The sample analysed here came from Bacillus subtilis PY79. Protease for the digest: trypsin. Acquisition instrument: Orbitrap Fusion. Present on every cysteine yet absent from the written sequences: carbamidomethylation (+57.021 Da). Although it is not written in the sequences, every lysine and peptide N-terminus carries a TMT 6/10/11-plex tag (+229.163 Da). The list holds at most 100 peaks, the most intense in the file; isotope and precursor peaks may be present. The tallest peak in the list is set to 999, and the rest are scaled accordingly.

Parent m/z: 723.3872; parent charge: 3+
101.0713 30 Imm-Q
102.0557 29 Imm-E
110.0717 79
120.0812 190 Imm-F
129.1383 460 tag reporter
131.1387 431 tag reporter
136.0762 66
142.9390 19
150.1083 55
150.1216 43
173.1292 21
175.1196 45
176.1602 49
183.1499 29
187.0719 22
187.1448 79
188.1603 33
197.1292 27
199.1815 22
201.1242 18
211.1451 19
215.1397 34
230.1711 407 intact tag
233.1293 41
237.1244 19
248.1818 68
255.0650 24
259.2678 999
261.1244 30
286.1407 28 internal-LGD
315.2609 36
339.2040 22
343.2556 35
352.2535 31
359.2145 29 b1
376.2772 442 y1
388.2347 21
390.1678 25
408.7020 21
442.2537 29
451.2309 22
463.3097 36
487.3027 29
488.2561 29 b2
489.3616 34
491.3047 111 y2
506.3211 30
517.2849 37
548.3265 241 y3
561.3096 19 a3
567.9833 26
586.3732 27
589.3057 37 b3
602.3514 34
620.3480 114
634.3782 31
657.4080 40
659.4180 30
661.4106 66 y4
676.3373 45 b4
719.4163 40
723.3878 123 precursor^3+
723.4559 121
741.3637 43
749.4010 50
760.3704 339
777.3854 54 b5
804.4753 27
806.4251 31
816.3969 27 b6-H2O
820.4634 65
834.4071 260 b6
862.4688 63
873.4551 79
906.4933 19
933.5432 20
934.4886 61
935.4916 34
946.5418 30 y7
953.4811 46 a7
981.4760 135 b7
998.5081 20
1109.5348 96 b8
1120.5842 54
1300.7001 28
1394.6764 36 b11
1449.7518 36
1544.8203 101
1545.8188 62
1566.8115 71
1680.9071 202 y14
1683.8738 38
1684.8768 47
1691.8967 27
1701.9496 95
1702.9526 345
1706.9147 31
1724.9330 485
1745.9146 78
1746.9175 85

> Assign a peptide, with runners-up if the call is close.
EETSTGFQLGDLIGDK [0.99]

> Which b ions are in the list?
b1, b2, b3, b4, b5, b6, b7, b8 and b11.

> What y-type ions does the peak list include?
y1, y2, y3, y4, y7 and y14.

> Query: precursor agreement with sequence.
The calculated m/z is 723.3878, so the error is -0.8 ppm.

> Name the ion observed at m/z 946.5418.
m/z 946.5418 is assigned as y7, that is, the last 7 residues (GDLIGDK), charge 1+.